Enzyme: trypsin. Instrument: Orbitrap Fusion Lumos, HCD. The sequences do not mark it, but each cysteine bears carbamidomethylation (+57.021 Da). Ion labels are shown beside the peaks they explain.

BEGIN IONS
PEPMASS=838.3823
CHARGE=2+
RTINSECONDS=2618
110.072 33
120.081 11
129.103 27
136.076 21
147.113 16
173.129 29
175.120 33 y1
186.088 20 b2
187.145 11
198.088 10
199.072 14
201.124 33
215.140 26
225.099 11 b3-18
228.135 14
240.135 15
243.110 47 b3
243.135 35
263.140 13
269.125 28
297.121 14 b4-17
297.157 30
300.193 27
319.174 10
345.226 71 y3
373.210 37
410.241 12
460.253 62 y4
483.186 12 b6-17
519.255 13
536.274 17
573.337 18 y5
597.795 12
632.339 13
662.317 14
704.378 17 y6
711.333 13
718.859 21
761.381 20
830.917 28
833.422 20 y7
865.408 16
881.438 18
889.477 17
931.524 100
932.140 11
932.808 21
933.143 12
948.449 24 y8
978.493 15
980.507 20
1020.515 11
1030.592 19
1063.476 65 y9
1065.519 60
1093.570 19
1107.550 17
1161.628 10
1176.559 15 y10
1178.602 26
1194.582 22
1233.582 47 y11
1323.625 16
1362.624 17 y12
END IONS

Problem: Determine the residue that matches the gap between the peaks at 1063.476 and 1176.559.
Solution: For a gap of 113.083, the match is leucine or isoleucine (L/I), with residue mass 113.084.

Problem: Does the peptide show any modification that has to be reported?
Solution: The answer is yes: deamidation on N13.

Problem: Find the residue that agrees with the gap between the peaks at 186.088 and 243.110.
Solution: gap=57.022; residue=glycine (G); residue mass=57.021

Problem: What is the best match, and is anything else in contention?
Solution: ANGAEGIDDEMIN(deam)GIR
Match probability: 99%

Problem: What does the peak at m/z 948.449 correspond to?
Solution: Ion y8 is the peak at m/z 948.449: the last 8 residues (DEMINGIR), charge 1+.

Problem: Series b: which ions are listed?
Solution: b2 and b3.

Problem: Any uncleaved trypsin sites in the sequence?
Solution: Count: 0.